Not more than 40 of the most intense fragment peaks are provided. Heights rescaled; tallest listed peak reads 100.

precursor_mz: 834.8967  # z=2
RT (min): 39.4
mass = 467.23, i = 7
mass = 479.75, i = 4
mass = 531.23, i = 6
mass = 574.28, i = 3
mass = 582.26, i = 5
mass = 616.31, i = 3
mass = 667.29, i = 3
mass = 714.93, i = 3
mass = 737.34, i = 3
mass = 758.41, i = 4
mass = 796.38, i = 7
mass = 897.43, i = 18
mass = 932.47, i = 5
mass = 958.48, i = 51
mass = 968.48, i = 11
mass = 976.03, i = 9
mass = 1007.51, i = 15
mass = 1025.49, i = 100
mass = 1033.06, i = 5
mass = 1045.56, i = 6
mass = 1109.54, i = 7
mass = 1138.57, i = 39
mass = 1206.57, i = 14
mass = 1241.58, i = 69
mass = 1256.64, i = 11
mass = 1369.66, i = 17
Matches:
* GELQCIGATTLDEYR (confidence 0.50)
* GELQCIGATTIDEYR (confidence 0.50)
Precursor neutral mass: 1667.779 Da
What each peak is for the leading candidate: 1025.49 y9; 1241.58 y11; 1138.57 y10; 897.43 y7; 1369.66 y12; 968.48 y8; 796.38 y6; 467.23 y3; 531.23 b5; 582.26 y4

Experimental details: Taxonomy: Arabidopsis thaliana. Sample details: material: rosette leaf, StrepTactin affinity eluate. For digestion, trypsin was used. The experiment used Q Exactive as its mass spectrometer.